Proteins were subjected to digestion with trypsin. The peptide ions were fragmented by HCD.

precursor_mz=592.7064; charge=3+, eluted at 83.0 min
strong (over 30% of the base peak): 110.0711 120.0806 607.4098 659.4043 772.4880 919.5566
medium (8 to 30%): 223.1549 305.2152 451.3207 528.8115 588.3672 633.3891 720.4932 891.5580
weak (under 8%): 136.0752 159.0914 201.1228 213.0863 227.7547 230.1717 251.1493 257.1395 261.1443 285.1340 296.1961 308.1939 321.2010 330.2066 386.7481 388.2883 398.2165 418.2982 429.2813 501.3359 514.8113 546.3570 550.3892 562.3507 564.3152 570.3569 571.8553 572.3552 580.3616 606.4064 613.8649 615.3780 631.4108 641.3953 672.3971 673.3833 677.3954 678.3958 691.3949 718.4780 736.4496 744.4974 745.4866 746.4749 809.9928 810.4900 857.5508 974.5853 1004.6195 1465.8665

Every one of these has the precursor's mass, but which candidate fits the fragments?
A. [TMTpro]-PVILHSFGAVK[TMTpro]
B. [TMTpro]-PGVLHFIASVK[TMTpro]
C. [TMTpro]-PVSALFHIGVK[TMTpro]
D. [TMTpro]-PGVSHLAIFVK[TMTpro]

[TMTpro]-PVSALFHIGVK[TMTpro], choice C.

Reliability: 0.99
Marked peaks:
- immonium H, 110.0711
- immonium F, 120.0806
- int HI-CO, 223.1549
- int HI, 251.1493
- int FH-CO, 257.1395
- int FH, 285.1340
- whole tag, 305.2152
- int LFH, 398.2165
- y5++, 429.2813
- y1, 451.3207
- b2, 501.3359
- b7++, 528.8115
- y2, 550.3892
- b3-H2O, 570.3569
- b3, 588.3672
- y3, 607.4098
- b9++, 613.8649
- a4, 631.4108
- b4-H2O, 641.3953
- b4, 659.4043
- y4, 720.4932
- a5, 744.4974
- b5, 772.4880
- y5, 857.5508
- a6, 891.5580
- b6, 919.5566
- y6, 1004.6195